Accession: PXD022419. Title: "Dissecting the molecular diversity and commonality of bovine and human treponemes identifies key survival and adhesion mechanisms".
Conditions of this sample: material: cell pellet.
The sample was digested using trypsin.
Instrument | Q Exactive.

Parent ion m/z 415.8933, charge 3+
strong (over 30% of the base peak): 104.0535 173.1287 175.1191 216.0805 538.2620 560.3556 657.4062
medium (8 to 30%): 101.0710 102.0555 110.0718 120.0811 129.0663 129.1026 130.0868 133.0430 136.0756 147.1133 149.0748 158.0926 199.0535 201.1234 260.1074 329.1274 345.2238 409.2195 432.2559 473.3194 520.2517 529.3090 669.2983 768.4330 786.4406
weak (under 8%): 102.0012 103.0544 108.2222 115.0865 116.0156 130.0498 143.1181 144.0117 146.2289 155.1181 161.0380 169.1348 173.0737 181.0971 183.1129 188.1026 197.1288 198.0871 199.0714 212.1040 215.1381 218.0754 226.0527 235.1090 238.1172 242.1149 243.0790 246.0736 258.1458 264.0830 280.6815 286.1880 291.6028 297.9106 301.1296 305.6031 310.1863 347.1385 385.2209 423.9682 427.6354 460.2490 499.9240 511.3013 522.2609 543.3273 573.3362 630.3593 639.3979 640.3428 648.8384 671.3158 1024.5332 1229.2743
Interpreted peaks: 657.4062 y6, 104.0535 immonium M, 560.3556 y5, 129.1026 y1-H2O, 102.0555 immonium E, 260.1074 b2, 473.3194 y4, 768.4330 y7-H2O, 147.1133 y1, 130.0868 y1-NH3, 669.2983 b6-NH3, 786.4406 y7, 329.1274 b3-H2O, 101.0710 immonium Q, 639.3979 y6-H2O, 511.3013 internal-PSGIR, 543.3273 y5-NH3, 242.1149 internal-PSG, 347.1385 b3, 286.1880 y2-NH3, 280.6815 y5++, 243.0790 b2-NH3, 258.1458 internal-SGI, 385.2209 y7-NH3++
Possible sequences:
#1 MQSIEPSGIRK (confident, 99%)
Formula: C52H92N16O17S
Calculated mass: 1244.6547 Da
Precursor error: +2.7 ppm
Measured neutral mass: 1244.658 Da
Residues the ladder does not order: M1-Q2, G8-R10